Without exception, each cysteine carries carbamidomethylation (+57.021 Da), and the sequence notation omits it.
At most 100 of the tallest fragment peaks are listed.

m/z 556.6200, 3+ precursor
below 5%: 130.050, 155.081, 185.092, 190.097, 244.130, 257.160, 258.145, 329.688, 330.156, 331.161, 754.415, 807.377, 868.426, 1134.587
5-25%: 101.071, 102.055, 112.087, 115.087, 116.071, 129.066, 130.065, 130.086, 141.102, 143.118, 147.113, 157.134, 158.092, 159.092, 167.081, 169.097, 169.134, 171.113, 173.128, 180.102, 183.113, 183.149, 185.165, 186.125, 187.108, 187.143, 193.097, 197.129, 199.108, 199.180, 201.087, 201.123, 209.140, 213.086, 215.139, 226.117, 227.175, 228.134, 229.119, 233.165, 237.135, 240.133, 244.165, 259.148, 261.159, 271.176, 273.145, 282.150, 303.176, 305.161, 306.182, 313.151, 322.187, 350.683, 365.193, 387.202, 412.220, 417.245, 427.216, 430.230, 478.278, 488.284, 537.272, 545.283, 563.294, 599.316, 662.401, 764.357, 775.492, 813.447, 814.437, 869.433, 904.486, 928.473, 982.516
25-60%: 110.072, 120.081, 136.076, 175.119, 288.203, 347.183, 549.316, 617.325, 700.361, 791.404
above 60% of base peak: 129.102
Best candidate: HVQPTLDLM(+15.99)EAELR
ID confidence: 99%
Theoretical neutral mass: 1666.8349 Da | Intensity explained: 43% | Source protein: Chondroitin sulfate proteoglycan 4 (CSPG4, Q6UVK1) | Taxon: Homo sapiens | Residues the ladder does not order: H1-V2, P4-T5, L6-D7
Annotation:
101.07	imm(Q)
102.06	imm(E)
110.07	imm(H)
112.09	imm(R-NH3)
158.09	y1-NH3
175.12	y1
209.14	a2
237.14	b2
271.18	y2-NH3
273.15	b5-H2O++
282.15	b5++
288.20	y2
329.69	b6-H2O++
347.18	b3-H2O
365.19	b3
387.20	b7-H2O++
417.25	y3
427.22	PTLD internal
488.28	y4
545.28	b5-H2O
563.29	b5
599.32	y5-H2O
617.33	y5
700.36	y6-CH4SO
764.36	y6
791.40	b7
813.45	y7-CH4SO
904.49	b8
928.47	y8-CH4SO

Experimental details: Sample species: Homo sapiens. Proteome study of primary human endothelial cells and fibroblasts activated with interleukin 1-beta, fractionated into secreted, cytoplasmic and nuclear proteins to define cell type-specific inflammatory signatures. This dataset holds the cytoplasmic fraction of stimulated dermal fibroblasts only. Peptides were generated by digestion with trypsin. These are HCD spectra.